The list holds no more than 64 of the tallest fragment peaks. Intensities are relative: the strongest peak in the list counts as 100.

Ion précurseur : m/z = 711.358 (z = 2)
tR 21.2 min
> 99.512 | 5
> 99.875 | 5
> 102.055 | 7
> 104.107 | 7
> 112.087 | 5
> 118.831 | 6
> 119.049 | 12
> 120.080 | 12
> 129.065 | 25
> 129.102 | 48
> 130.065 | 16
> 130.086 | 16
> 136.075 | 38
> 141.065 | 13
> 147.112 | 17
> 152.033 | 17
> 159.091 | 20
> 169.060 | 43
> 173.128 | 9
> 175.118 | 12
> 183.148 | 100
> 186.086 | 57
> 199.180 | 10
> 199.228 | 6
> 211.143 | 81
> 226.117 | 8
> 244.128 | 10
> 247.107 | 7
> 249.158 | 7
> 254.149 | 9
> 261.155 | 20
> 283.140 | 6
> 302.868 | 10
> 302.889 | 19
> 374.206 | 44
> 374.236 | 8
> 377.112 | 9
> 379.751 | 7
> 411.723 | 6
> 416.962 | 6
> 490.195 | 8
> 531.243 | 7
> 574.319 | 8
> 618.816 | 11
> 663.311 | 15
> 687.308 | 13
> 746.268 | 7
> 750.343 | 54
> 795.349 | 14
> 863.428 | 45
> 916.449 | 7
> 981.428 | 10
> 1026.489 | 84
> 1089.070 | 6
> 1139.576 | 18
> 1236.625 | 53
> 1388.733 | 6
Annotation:
  147.112 y1
  261.155 y2
  374.236 y3
  663.311 y5
  750.343 y6
  863.428 y7
  1026.489 y8
  1139.576 y9
  1236.625 y10
  618.816 y10(2+)
  186.086 b2
  283.140 b3
  129.102 y1-H2O
  130.086 y1-NH3
  244.128 y2-NH3
  169.060 b2-NH3
  183.148 PL-CO internal
  211.143 PL internal
  226.117 QP internal
  374.206 PLY internal
  377.112 SC[+57.0215]E internal
  490.195 LSC[+57.0215]E internal
  574.319 PLYLS internal
  102.055 immonium E
  136.075 immonium Y
Peptide call: GQPLYLSC[+57.0215]ELNK
Conf.: 0.99
Elemental formula: C62H100N16O20S; Calculated monoisotopic mass: 1420.7021 Da; Share of listed intensity explained: 72%; Bond coverage: 9 of 11; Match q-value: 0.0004; Protein match: Titin (Ttn, A2ASS6); Neutral mass: 1420.701 Da; Order not fixed by the main ion series: G1-Q2, C8-E9

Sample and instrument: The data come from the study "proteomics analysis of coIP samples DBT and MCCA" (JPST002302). This one is from Mus musculus. Sample details: treatment: anti-DBT antibody pull-down. Protease for the digest: trypsin. Instrument: Q Exactive (fragmentation by HCD).